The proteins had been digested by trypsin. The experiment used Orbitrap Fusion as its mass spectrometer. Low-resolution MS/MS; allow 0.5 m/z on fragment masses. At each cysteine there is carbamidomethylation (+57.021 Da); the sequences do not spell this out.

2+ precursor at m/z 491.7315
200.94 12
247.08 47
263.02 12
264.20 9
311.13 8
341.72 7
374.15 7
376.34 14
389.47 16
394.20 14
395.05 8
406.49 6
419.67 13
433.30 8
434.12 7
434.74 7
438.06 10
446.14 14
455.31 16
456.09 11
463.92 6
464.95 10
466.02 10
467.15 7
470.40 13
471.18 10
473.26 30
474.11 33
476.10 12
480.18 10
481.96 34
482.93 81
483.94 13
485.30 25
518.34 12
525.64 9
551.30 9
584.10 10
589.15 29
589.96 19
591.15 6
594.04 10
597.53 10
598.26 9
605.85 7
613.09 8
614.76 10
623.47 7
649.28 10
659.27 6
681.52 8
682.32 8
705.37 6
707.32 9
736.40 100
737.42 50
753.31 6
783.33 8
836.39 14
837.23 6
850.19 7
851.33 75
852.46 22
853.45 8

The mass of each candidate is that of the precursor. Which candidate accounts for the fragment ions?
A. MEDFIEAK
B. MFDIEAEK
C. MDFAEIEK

Best fit: C

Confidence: secure, 99%
Fragment ions: [(247.08, "b2"), (394.20, "b3"), (482.93, "parent-H2O^2"), (518.34, "y4"), (707.32, "b6"), (736.40, "y6"), (737.42, "y6+i"), (836.39, "b7"), (837.23, "b7+i"), (851.33, "y7"), (852.46, "y7+i")]